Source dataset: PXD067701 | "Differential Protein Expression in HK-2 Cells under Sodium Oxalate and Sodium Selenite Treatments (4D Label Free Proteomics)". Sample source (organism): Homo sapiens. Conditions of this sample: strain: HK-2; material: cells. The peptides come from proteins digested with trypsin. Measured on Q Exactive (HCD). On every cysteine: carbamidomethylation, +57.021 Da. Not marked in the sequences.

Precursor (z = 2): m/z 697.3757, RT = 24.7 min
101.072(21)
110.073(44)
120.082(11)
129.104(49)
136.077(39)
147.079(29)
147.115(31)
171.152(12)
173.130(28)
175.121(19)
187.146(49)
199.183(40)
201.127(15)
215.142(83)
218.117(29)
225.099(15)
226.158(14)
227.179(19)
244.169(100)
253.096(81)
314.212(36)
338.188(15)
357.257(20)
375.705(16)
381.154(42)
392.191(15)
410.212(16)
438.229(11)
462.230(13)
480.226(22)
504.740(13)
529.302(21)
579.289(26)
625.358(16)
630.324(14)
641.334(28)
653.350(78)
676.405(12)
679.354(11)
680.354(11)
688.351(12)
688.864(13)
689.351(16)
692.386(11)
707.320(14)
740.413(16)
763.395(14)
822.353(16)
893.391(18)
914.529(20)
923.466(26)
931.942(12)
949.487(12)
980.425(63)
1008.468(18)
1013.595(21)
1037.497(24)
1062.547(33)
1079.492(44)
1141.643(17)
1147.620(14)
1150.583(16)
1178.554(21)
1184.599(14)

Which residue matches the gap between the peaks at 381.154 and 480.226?
The residue matching the gap of 99.072 is valine (V), residue mass 99.068.

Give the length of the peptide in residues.
Length: 12 residues.

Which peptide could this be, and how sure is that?
DHQVVINCAIPK, 0.99

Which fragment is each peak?
244.169 y2 | 253.096 b2 | 129.104 y1-18 | 110.073 imm. H | 381.154 b3 | 147.115 y1 | 579.289 b5 | 1037.497 b9 | 480.226 b4 | 1013.595 y9 | 101.072 imm. Q | 914.529 y8 | 357.257 y3 | 1141.643 y10 | 1150.583 b10 | 225.099 a2 | 226.158 y2-18 | 688.864 p-17^2 | 692.386 b6

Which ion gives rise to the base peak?
Peak at m/z 244.169, assigned y2: the last 2 residues (PK), charge 1+.

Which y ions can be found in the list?
y1, y2, y3, y8, y9 and y10.